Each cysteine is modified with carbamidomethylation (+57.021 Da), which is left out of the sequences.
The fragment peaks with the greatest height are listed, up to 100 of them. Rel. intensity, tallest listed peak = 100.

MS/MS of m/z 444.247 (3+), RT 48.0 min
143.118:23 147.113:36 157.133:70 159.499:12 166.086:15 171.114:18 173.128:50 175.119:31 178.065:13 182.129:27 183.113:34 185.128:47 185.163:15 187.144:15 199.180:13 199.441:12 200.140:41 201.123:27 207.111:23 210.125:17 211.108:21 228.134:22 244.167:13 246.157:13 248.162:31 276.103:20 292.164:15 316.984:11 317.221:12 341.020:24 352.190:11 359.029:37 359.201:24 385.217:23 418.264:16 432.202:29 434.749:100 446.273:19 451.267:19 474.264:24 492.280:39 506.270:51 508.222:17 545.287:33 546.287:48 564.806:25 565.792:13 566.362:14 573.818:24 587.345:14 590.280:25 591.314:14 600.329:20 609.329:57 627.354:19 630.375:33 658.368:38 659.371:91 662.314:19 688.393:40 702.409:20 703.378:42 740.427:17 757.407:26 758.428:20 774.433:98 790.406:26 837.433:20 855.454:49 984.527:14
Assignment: LAYKDLEIHTK
Estimated confidence: 99%
PTMs: none | Elemental formula: C61H99N15O18 | Backbone bonds with an ion: 9 of 10 | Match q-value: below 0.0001 | Measured neutral mass: 1329.719 Da | Order not fixed by the main ion series: E7-I8
What each peak is: 147.113 = y_1; 157.133 = a_2; 185.128 = b_2; 248.162 = y_2; 385.217 = y_3; 492.280 = y_8++; 564.806 = y_9-H2O++; 573.818 = y_9++; 591.314 = b_5; 600.329 = y_10-H2O++; 609.329 = y_10++; 627.354 = y_5; 740.427 = y_6; 837.433 = y_7-H2O; 855.454 = y_7

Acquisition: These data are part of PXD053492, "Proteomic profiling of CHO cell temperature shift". Source species: Cricetulus griseus. The sample: strain: CHO-K1 (monoclonal antibody producing); material: cells; medium: SFM-II; treatment: 37 °C (no shift). Cleaved with trypsin. These are HCD spectra acquired on Orbitrap Eclipse.